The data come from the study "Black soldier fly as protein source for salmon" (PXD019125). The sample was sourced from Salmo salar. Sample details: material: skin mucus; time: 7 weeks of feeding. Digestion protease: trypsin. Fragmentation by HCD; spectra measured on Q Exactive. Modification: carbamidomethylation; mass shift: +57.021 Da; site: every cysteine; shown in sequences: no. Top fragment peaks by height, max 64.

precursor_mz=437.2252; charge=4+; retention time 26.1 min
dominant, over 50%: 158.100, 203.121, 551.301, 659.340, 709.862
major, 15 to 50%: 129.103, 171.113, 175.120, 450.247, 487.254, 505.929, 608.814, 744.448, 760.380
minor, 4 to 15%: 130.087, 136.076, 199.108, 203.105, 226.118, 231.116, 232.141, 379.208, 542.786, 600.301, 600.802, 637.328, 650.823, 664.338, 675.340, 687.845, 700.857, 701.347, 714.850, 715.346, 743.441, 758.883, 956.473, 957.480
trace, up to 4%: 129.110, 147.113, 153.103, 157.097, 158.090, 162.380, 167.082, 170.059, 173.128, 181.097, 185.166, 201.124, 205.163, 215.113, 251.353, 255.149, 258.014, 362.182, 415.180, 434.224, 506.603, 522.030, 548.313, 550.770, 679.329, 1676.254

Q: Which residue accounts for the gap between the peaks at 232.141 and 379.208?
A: With a residue mass of 147.068, phenylalanine (F) matches the gap of 147.067.

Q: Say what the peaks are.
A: 175.120 (y1+), 232.141 (y2+), 379.208 (y3+), 450.247 (y4+), 760.380 (y6+), 487.254 (y8++), 551.301 (y9++), 608.814 (y10++), 659.340 (y11++), 709.862 (y12++), 505.929 (y13+++), 231.116 (b2+), 158.090 (y1-NH3+), 215.113 (y2-NH3+), 362.182 (y3-NH3+), 956.473 (y8-NH3+), 542.786 (y9-NH3++), 600.301 (y10-NH3++), 650.823 (y11-NH3++), 700.857 (y12-H2O++), 701.347 (y12-NH3++), 675.340 (b12-H2O++), 203.121 (a2+), 171.113 (internal PT-CO), 181.097 (internal PT-H2O), 199.108 (internal PT), 203.105 (internal TT), 415.180 (internal PTTD), 136.076 (Imm-Y), 600.802 (y10-NH3++ M+1), 957.480 (y8-NH3+ M+1)

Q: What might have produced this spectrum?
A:
#1 MVPTTDKGRFYAFGR - 99%

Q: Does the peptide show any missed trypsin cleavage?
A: Yes, 2; the enzyme did not cut after K7 and R9.

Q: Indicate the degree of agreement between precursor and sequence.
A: The calculated m/z equals 437.2253; accordingly, the error equals -0.1 ppm.